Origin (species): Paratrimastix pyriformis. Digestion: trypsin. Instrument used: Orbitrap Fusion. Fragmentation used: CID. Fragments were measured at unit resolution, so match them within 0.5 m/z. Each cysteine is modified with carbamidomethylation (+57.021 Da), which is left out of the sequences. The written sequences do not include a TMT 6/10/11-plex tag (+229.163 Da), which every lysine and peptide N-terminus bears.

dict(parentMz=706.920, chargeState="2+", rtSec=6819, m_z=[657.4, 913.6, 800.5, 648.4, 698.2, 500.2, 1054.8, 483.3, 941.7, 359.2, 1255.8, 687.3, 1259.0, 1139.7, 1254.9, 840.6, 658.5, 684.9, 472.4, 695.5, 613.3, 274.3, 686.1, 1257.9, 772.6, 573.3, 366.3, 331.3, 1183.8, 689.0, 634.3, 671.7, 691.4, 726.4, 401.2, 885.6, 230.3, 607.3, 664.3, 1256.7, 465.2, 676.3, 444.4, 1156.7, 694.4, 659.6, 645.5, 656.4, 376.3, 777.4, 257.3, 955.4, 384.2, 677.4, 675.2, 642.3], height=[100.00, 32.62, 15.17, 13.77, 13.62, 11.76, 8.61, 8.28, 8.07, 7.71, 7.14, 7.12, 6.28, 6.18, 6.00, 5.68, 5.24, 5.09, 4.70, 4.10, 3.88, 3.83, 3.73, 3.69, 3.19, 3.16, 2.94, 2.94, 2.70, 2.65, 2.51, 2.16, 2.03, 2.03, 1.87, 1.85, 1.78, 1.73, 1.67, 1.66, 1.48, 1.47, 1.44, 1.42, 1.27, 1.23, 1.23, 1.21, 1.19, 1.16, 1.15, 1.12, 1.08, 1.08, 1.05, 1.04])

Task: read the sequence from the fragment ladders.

Neutral precursor mass: 1411.825 Da, from m/z 706.920 at charge 2+.

y ions in order from the C-terminus, measured from water plus a proton (19.018):
y2 274.3: +255.3 = a gap, perhaps R + V
y4 500.2: +225.9 = a gap, perhaps E + P, or L/I + L/I
y5 613.3: +113.1 = L/I
y6 726.4: +113.1 = L/I
y7 840.6: +114.2 = N
y8 941.7: +101.1 = T
y9 1054.8: +113.1 = L/I
What remains between the final y ion and the whole peptide (MH+)? 358.0 = E with the terminal +229.16

b ladder as read from the N-terminus, with a proton (1.007) as the base:
b1 359.2: +358.2 = E with the terminal +229.16
b2 472.4: +113.2 = L/I
b3 573.3: +100.9 = T
b4 687.3: +114.0 = N
b5 800.5: +113.2 = L/I
b6 913.6: +113.1 = L/I
b8 1139.7: +226.1 = a gap, perhaps E + P, or L/I + L/I
Delta mass, final b ion to full peptide (MH+ minus water): 255.1 = a gap, perhaps R + V

The steps fix ELTNLL[226.1 Da][255.3 Da], where a mass stands for residues that they leave open. Mass does not tell L from I, so L stands for either.

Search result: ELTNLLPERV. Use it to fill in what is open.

PE weighs 226.095, for the gap of 226.1.
RV weighs 255.170, for the gap of 255.3.
Its calculated mass is 1411.824 Da, and the precursor gives 1411.825.

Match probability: 0.99
Ion assignments:
mz,ion
274.3,y2
331.3,a1
359.2,b1
472.4,b2
483.3,y4-NH3
500.2,y4
573.3,b3
613.3,y5
648.4,b9++
687.3,b4
698.2,prec-H2O++
726.4,y6
772.6,a5
800.5,b5
840.6,y7
913.6,b6
941.7,y8
1054.8,y9
1139.7,b8